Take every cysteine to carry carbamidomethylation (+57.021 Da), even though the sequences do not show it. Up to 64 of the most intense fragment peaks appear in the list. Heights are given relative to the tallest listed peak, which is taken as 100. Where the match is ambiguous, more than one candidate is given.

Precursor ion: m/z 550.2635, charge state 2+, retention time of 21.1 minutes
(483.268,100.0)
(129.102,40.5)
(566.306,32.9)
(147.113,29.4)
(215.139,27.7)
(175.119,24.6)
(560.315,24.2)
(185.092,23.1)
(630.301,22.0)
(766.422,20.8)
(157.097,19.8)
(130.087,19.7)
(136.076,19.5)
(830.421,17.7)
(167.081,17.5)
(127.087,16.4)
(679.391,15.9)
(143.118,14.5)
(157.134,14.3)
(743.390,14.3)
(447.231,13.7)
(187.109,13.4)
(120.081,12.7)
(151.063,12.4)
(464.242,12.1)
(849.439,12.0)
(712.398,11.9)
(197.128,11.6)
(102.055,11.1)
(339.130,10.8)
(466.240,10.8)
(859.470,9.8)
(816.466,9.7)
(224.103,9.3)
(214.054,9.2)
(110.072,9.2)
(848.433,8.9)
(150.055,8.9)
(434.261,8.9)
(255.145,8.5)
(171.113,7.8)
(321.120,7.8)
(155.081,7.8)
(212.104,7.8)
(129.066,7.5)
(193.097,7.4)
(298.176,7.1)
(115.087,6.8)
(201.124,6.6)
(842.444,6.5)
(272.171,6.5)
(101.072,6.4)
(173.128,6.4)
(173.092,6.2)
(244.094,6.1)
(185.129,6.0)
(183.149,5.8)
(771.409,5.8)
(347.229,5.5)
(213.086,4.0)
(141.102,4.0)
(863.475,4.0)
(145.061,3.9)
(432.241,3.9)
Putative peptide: N[+0.9840]GPSLM[+15.9949]PGGPR
Confidence in the match: near certain, 98%
Elemental formula: C45H74N14O16S; Backbone bonds with an ion: 7 of 10; Species: Phaeodactylum tricornutum; Precursor neutral mass: 1098.512 Da; Stretches of unproven order: N1-G2, P7-G9
Labelled peaks:
m/z 145.061: a2
m/z 175.119: y1
m/z 212.104: int(PGG)
m/z 255.145: y2-NH3
m/z 272.171: y2
m/z 298.176: int(PSL)
m/z 339.130: b4-H2O
m/z 432.241: y9-CH4SO^2+
m/z 464.242: y9^2+
m/z 466.240: y5-NH3
m/z 483.268: y5
m/z 566.306: y6-CH4SO
m/z 630.301: y6
m/z 679.391: y7-CH4SO
m/z 743.390: y7
m/z 766.422: y8-CH4SO
m/z 830.421: y8
m/z 863.475: y9-CH4SO

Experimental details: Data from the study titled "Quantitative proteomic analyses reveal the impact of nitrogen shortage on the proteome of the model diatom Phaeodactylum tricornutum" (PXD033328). organism=Phaeodactylum tricornutum. The sample: strain: Pt1 CCMP2561; material: cells; time: 7 days. The protease used was trypsin. The measurements used Q Exactive HF as the mass spectrometer and HCD for fragmentation.